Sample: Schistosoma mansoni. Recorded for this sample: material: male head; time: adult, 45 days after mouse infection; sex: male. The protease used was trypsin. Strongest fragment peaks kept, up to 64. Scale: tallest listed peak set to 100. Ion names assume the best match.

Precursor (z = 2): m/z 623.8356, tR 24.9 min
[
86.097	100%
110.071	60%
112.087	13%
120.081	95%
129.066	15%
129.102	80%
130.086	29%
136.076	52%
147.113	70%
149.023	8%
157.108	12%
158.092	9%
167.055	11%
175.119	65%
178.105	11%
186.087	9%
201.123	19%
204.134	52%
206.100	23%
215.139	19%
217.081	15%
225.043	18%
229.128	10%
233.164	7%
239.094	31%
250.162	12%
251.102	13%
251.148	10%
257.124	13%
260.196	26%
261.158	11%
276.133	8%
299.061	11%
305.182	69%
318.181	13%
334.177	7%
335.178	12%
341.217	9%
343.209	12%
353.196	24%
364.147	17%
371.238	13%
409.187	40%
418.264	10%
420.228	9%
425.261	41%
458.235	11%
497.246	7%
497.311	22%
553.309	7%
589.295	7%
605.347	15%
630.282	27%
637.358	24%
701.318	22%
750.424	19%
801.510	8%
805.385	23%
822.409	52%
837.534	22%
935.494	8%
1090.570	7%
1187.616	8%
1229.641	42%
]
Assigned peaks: y_1+ +R (175.119), y_3+ +LH (425.261), y_6+ +PLD (750.424), y_9+ +PNE (1090.570), b_4+ (497.246), b_7+ +PLD (822.409), b_8+ +L (935.494), y_1-H2O+ (157.108), y_1-NH3+ (158.092), y_5-H2O++ (318.181), b_7-NH3+ (805.385), immonium L/I (86.097), immonium H (110.071), immonium R-NH3 (112.087)
Sequence: RPNEPLDLHR
Certainty: confident, 99%
PTMs: none; Formula: C53H87N19O16; Theoretical neutral mass: 1245.6578 Da; Precursor error: -0.9 ppm; Matched intensity: 28%; Cleavages seen: 5 of 9; Protein match: Putative chaperonin containing t-complex protein 1, zeta subunit, tcpz (G4V5L4)